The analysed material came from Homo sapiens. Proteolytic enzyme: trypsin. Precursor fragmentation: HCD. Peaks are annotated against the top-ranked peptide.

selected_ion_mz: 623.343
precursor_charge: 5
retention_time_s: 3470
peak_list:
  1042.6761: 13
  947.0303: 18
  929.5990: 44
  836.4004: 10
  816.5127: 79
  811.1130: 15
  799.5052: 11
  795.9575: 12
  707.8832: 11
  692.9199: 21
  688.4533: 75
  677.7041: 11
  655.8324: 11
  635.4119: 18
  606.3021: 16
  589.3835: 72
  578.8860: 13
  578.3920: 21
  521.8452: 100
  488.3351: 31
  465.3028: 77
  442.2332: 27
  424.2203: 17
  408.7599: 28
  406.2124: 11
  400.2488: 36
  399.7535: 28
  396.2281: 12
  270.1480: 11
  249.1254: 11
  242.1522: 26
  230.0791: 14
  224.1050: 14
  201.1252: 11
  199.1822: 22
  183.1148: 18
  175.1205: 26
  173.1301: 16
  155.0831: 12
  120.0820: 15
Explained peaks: y1 175.1205, y4 488.3351, y5 589.3835, y6 688.4533, y7 816.5127, y7^2 408.7599, y8 929.5990, y8^2 465.3028, y9 1042.6761, y9^2 521.8452, y10^2 578.3920, y11^2 635.4119, y12^2 692.9199, y16^2 947.0303, b2 201.1252, b5 442.2332, y7-18^2 399.7535, y7-17^2 400.2488, b2-18 183.1148, b3-18 270.1480, b5-18 424.2203, a2 173.1301, PG internal 155.0831, DN internal 230.0791, LQ internal 242.1522, PGLQ internal 396.2281
Potential peptides:
#1 ISSPGLQLWTHYDVMDNLLIQVTGKKR	99%
Theoretical neutral mass: 3111.6539 Da | Share of listed intensity explained: 82% | Protein: tRNA wybutosine-synthesizing protein 5 (TYW5, A2RUC4) | Protein positions: 150-176 | Species: Homo sapiens